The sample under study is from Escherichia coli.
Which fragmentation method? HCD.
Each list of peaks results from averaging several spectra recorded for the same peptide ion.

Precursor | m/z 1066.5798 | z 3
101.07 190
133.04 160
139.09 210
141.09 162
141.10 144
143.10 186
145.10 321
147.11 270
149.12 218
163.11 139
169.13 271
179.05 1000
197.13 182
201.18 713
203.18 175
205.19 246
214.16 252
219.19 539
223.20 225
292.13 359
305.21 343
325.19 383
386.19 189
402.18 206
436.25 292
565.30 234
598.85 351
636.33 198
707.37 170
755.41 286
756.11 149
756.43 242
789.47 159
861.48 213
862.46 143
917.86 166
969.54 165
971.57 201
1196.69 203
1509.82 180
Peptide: (+304.21)-MEAAGK(+304.21)PTDK(+304.21)PNLVC(+57.02)GPVQIC(+57.02), 90%
PTMs: an iTRAQ 8-plex tag on the N-terminus, an iTRAQ 8-plex tag on K6, an iTRAQ 8-plex tag on K10, carbamidomethylation on C15 and carbamidomethylation on C21; Elemental formula: C117[13C]21H233N36[15N]3O40S3; Theoretical neutral mass: 3196.7175 Da; Cleavages seen: 9 of 20
Peak assignments:
| m/z | ion |
|---|---|
| 101.07 | Q immonium |
| 133.04 | C(cam) immonium |
| 179.05 | y1 |
| 292.13 | y2 |
| 305.21 | tag ion |
| 325.19 | internal-PNL |
| 402.18 | y3-H2O |
| 436.25 | b1 |
| 565.30 | b2 |
| 598.85 | b6^2 |
| 636.33 | b3 |
| 707.37 | b4 |
| 755.41 | b9^2 |
| 971.57 | b10^2 |
| 1196.69 | b6 |
| 1509.82 | b9 |